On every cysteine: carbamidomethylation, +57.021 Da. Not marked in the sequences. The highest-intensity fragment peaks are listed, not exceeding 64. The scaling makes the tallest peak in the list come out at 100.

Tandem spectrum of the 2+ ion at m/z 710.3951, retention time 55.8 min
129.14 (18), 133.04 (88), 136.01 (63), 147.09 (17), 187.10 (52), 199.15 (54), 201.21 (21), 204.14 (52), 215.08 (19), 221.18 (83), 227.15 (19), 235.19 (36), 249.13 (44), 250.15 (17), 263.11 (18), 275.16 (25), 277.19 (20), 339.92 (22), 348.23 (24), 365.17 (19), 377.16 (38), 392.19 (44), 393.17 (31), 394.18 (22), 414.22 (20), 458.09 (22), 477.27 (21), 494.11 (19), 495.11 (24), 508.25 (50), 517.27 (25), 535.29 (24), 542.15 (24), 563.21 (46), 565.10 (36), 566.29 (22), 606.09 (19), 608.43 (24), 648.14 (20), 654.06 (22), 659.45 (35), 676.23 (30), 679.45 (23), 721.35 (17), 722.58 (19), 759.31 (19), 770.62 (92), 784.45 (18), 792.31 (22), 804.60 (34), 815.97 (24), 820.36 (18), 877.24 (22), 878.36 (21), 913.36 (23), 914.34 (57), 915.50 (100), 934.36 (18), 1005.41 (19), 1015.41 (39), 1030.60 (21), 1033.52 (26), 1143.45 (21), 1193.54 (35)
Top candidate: LLGSDAAALLFNSK, 90%
Modified residues: none
Monoisotopic mass: 1418.7769 Da
Precursor mass error: -0.9 ppm
Intensity explained: 16%
From protein: Lanosterol 14-alpha demethylase (CYP51A1, Q16850)
Protein positions: 114-127
Organism: Homo sapiens
Measured neutral mass: 1418.776 Da
Peaks accounted for:
199.15	a2
1193.54	y12
608.43	y5
495.11	y4
348.23	y3
792.31	y7
654.06	y13^2
477.27	y4-H2O
227.15	b2
934.36	y9
129.14	y1-H2O
147.09	y1
721.35	y6

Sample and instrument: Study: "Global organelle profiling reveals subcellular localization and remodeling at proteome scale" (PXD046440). Species listed for the study: Homo sapiens and Human coronavirus OC43. Conditions of this sample: strain: HEK293; material: cells. Digestion enzyme: trypsin. How were the spectra acquired? On Orbitrap Fusion Lumos, using HCD. The fragment scans are low resolution (about ±0.5 m/z).